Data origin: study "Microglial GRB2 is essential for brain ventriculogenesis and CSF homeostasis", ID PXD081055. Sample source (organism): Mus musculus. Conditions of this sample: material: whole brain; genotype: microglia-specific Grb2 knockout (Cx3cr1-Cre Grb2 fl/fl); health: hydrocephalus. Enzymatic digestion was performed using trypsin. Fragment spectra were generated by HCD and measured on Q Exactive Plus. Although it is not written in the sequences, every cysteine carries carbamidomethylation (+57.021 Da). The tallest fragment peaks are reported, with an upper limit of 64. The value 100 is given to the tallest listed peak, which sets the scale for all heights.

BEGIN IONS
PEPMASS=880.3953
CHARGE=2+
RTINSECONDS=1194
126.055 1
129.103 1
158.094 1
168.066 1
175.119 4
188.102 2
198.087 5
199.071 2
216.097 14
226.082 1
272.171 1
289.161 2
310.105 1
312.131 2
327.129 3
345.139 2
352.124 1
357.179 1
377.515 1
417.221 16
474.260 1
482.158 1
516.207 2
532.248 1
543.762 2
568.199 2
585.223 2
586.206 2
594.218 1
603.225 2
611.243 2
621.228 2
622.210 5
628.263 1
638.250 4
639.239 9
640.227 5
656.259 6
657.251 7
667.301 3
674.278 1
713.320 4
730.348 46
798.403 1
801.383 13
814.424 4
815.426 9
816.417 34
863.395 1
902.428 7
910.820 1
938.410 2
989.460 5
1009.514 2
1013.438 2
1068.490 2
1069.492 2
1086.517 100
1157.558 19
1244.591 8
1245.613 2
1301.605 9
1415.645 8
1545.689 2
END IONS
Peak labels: y1-NH3 = 158.094, y1 = 175.119, a2 = 188.102, b2-H2O = 198.087, b2-NH3 = 199.071, b2 = 216.097, y2 = 289.161, b3-H2O = 327.129, b3 = 345.139, internal APST = 357.179, y3 = 417.221, b5 = 516.207, y4 = 532.248, y10++ = 543.762, b6-H2O = 585.223, b6-NH3 = 586.206, b7-H2O = 656.259, b7-NH3 = 657.251, b7 = 674.278, y6-NH3 = 713.320, y6 = 730.348, y7 = 801.383, y8 = 902.428, y9 = 989.460, y10-H2O = 1068.490, y10-NH3 = 1069.492, y10 = 1086.517, y11 = 1157.558, y12 = 1244.591, y13 = 1301.605, y14 = 1415.645
Top hit: NTENGSAPSTAPTDQNR
Confidence in the match: 0.99
Theoretical neutral mass: 1758.7769 Da; Matched intensity: 73%; Backbone bonds with an ion: 14 of 16; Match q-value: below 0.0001; Protein: E3 ubiquitin-protein ligase RNF126 (Rnf126, Q91YL2); Organism: Mus musculus; Observed mass: 1758.776 Da; Order not fixed by the main ion series: N1-T2, P12-T13